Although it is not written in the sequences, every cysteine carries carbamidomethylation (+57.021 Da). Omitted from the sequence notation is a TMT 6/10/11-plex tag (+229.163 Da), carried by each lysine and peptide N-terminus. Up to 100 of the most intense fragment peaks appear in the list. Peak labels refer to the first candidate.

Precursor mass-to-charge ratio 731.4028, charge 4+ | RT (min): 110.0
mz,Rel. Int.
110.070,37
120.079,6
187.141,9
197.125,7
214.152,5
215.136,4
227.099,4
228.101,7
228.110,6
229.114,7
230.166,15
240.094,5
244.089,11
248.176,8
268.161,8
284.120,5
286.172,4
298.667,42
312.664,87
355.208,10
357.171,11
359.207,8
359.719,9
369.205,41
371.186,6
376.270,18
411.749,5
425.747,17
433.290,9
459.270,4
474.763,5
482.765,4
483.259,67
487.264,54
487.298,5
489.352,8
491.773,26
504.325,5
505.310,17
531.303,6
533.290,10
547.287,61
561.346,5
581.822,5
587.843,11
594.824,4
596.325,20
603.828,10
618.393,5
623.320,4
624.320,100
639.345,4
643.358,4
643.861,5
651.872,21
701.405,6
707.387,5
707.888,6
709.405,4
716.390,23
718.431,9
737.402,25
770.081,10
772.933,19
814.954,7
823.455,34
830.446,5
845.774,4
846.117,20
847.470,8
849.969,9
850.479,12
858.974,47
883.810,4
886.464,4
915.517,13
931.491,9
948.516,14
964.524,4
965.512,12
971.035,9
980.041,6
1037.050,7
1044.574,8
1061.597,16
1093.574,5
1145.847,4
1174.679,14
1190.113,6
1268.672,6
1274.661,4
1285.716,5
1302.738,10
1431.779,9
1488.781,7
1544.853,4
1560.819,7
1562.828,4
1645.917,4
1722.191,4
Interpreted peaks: 376.270 [y1] | 505.310 [y2] | 718.431 [y4] | 359.719 [y4++] | 847.470 [y5] | 948.516 [y6] | 474.763 [y6++] | 1061.597 [y7] | 531.303 [y7++] | 1174.679 [y8] | 587.843 [y8++] | 1302.738 [y9] | 651.872 [y9++] | 1431.779 [y10] | 716.390 [y10++] | 1544.853 [y11] | 772.933 [y11++] | 1645.917 [y12] | 823.455 [y12++] | 858.974 [y13++] | 915.517 [y14++] | 1037.050 [y16++] | 359.207 [b1] | 487.264 [b2] | 624.320 [b3] | 312.664 [b3++] | 737.402 [b4] | 369.205 [b4++] | 850.479 [b5] | 425.747 [b5++] | 965.512 [b6] | 483.259 [b6++] | 1093.574 [b7] | 547.287 [b7++] | 603.828 [b8++] | 639.345 [b9++] | 487.298 [y2-H2O] | 701.405 [y4-NH3] | 830.446 [y5-NH3] | 931.491 [y6-NH3] | 1044.574 [y7-NH3] | 1285.716 [y9-NH3] | 643.358 [y9-NH3++] | 707.387 [y10-H2O++] | 849.969 [y13-H2O++] | 971.035 [y15-NH3++] | 594.824 [b8-H2O++] | 459.270 [a2] | 596.325 [a3] | 709.405 [a4] | 187.141 [internal TL-CO] | 197.125 [internal TL-H2O] | 215.136 [internal TL] | 229.114 [internal LD] | 244.089 [internal DQ] | 268.161 [internal LAT-H2O] | 286.172 [internal LAT] | 357.171 [internal LDQ] | 371.186 [internal LEQ] | 110.070 [immonium H] | 230.166 [cleaved tag] | 643.861 [y9-NH3++ isotope] | 707.888 [y10-H2O++ isotope]
ID: EQHLLDQLATLEQLLTEGREK, confident, 99%
Modifications: only the fixed ones; Calculated monoisotopic mass: 2921.6228 Da; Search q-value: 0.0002; Source protein: Tripartite motif-containing protein 26 (Trim26, Q99PN3); Species: Mus musculus

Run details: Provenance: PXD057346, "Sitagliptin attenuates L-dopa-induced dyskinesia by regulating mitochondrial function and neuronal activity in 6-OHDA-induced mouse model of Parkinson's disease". Material from Mus musculus was analysed. Sample conditions: run type: fraction series; material: striatum; mixed conditions: vehicle + L-dopa and sitagliptin + L-dopa; fraction: fraction 11. The digesting enzyme was trypsin. Instrument: Orbitrap Exploris 240; fragmentation: HCD.